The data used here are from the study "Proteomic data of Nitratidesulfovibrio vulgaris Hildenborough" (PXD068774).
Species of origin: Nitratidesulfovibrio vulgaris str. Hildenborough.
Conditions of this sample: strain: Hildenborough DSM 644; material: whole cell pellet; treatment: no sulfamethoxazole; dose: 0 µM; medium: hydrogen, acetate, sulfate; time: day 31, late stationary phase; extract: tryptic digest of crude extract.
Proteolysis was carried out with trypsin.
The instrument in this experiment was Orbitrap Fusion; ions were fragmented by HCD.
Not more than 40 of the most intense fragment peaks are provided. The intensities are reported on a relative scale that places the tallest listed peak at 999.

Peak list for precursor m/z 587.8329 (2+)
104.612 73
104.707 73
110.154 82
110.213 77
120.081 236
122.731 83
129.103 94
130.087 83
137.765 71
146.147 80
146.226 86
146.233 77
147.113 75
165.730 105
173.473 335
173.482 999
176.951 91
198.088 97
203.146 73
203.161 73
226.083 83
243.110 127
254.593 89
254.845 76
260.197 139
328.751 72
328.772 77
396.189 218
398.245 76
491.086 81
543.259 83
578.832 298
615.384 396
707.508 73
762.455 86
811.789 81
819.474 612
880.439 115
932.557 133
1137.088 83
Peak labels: 147.113 = y_1 | 260.197 = y_2 | 615.384 = y_6 | 762.455 = y_7 | 819.474 = y_8 | 932.557 = y_9 | 243.110 = b_2 | 129.103 = y_1-H2O | 130.087 = y_1-NH3 | 226.083 = b_2-NH3 | 396.189 = b_4-NH3 | 543.259 = b_5-NH3 | 578.832 = parent-H2O^2+ | 120.081 = Imm-F
Likeliest peptide: QNLGFAQGVLK [99%]
Molecular formula: C53H87N15O15; Calculated mass: 1173.6506 Da; Explained intensity: 45%; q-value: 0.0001; Taxon: Nitratidesulfovibrio vulgaris; Precursor neutral mass: 1173.651 Da; Residues the ladder does not order: Q1-N2, A6-V9